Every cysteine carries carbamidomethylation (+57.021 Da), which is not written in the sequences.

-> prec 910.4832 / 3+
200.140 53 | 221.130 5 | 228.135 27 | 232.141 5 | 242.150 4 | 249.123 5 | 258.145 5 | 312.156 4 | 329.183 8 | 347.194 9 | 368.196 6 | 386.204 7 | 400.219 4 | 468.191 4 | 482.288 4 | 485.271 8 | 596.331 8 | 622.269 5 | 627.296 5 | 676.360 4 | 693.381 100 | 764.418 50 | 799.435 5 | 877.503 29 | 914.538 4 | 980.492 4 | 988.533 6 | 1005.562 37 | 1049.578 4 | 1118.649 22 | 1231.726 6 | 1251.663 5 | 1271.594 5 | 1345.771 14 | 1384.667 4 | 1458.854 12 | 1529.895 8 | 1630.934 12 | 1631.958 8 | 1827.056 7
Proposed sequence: NITGVET(fo)CPVTALNLLQLAPGGHLGR [85%]; other [15%]
Modifications: formylation on T7
Elemental formula: C118H197N35O37S
Precursor error: -1.9 ppm
Share of listed intensity explained: 90%
Cleavages seen: 18 of 25
Precursor neutral mass: 2728.428 Da
Residues whose order the peaks leave open: N1-I2, E6-C8, P9-V10, H23-L24, G25-R26
Peaks accounted for: 200.14 is a2, 228.14 is b2, 232.14 is y2, 242.15 is int LQ, 258.15 is int TGV, 312.16 is b3-NH3, 329.18 is b3, 347.19 is y7(2+), 368.20 is b4-H2O, 386.20 is b4, 400.22 is int TALN, 482.29 is y4, 485.27 is b5, 596.33 is y6, 676.36 is y7-NH3, 693.38 is y7, 764.42 is y8, 877.50 is y9, 988.53 is y10-NH3, 1005.56 is y10, 1118.65 is y11, 1231.73 is y12, 1251.66 is y24(2+), 1271.59 is b12, 1345.77 is y13, 1458.85 is y14, 1529.90 is y15, 1630.93 is y16, 1827.06 is y18

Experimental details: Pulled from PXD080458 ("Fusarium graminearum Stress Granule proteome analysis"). Species sampled: Fusarium graminearum. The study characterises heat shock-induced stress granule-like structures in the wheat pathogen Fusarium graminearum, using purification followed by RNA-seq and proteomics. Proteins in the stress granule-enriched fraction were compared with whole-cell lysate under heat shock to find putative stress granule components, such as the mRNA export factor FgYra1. Sample details: extract: stress granule-enriched fraction. The digesting enzyme was trypsin. Mass spectrometer: Q Exactive.